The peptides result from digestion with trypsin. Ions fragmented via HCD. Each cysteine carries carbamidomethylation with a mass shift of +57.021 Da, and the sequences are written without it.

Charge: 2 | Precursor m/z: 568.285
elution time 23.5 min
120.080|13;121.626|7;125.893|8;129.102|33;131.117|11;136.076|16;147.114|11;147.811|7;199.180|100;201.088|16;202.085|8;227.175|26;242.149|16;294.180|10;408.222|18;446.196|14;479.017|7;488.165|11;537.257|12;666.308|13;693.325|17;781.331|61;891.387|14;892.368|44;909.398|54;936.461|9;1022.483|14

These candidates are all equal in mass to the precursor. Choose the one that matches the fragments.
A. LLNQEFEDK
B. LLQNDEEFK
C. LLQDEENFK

Answer: C, LLQDEENFK. Matches among the b and y ions: 4 for A, 6 for B and 9 for C.

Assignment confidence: 99%
Peak labels: 199.180 a2; 781.331 y6; 909.398 y7; 892.368 y7-NH3; 129.102 y1-H2O; 227.175 b2; 408.222 y3; 242.149 internal LQ; 446.196 y7-H2O(2+); 891.387 y7-H2O; 1022.483 y8; 120.080 immonium F; 666.308 y5; 537.257 y4; 488.165 internal DEEN; 147.114 y1; 294.180 y2